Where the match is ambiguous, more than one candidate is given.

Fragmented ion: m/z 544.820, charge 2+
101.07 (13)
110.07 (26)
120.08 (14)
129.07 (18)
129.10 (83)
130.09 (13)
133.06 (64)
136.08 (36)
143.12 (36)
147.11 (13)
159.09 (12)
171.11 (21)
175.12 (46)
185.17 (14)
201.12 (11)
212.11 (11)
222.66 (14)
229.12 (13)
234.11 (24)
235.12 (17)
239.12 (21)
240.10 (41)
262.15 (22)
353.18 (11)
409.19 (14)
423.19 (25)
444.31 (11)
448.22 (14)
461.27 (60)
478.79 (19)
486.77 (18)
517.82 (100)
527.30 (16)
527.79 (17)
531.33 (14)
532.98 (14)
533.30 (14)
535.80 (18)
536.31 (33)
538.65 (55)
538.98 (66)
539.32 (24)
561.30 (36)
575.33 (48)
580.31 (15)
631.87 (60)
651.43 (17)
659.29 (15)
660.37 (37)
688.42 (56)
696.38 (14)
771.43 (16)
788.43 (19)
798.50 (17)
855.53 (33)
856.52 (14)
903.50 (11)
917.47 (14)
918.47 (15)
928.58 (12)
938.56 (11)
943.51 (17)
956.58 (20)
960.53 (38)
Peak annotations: F immonium 120.08, y1+ 133.06, y2+ 234.11, b9++ 478.79, parent-H2O++ 535.80, parent-NH3++ 536.31, b6+ 651.43, b7+ 798.50, b8+ 855.53, a9+ 928.58, b9-H2O+ 938.56, y9-NH3+ 943.51, b9+ 956.58, y9+ 960.53
Top hit: KGLRPVFGTN
Est. probability: 0.99
Elemental formula: C49H81N15O13
Monoisotopic mass: 1087.6138 Da
Intensity explained: 20%
Cleavages seen: 5 of 9
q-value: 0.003
Source protein: Putative heme d1 biosynthesis radical SAM protein NirJ2 (SAMN02745219_03071, A0A1M6L7A9)
Neutral mass: 1087.625 Da
Order taken from the database: G2-V6

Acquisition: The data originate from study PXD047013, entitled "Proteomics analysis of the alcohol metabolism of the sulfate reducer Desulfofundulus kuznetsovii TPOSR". Material from Desulfofundulus sp. TPOSR was analysed. Sample conditions: strain: TPOSR (DSM 110707); genome: GCF_011393055.1; material: cells; treatment: methanol (20 mM) as electron donor; time: mid-exponential phase. The protease here was trypsin. Fragmentation: HCD; instrument: Orbitrap Exploris 480.